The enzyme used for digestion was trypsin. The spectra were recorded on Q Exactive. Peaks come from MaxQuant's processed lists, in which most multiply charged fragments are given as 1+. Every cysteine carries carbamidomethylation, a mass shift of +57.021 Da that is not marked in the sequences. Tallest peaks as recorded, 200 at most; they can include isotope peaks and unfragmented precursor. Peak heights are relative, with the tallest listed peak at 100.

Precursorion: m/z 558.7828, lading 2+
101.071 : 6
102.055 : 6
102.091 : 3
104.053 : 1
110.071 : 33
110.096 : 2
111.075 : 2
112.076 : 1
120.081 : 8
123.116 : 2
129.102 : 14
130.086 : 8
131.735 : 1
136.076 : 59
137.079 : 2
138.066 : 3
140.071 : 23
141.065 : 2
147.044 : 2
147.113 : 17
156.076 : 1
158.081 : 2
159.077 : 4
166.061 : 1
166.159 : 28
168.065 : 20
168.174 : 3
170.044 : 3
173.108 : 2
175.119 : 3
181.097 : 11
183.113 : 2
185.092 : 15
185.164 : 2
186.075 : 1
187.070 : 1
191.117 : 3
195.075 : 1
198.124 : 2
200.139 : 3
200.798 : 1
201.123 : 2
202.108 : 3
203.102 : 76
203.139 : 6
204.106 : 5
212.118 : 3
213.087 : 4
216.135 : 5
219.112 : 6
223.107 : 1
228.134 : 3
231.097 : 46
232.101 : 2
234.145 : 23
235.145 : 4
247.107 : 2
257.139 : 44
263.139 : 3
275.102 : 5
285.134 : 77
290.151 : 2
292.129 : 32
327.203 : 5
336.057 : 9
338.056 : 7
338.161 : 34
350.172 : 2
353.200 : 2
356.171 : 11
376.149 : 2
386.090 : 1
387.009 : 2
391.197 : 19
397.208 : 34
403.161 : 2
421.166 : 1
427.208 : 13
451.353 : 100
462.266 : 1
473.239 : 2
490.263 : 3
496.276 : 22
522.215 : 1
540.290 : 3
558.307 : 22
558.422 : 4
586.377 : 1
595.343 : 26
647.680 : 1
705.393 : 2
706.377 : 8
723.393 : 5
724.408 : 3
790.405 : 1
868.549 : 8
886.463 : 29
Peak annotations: 147.113 -> y1 +K, 234.145 -> y2 +S, 397.208 -> y3 +Y, 496.276 -> y4 +V, 595.343 -> y5 +V, 886.463 -> y7 +YQ, 231.097 -> b2 +TE, 522.215 -> b4 +YQ, 129.102 -> y1-H2O, 130.086 -> y1-NH3, 216.135 -> y2-H2O, 705.393 -> y6-H2O, 706.377 -> y6-NH3, 353.200 -> y6-H2O^2, 213.087 -> b2-H2O, 376.149 -> b3-H2O, 203.102 -> a2, 327.203 -> internal QVV, 350.172 -> internal VYS, 391.197 -> internal YQV, 490.263 -> internal YQVV, 101.071 -> immonium Q, 102.055 -> immonium E, 136.076 -> immonium Y, 137.079 -> immonium Y isotope, 204.106 -> a2 isotope, 232.101 -> b2 isotope
Proposed sequence: TEYQVVYSK [confident]
PTMs: none
Elemental formula: C51H77N11O17
Monoisotopic mass: 1115.5499 Da
Precursor error: +1.0 ppm
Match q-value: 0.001
Neutral mass: 1115.551 Da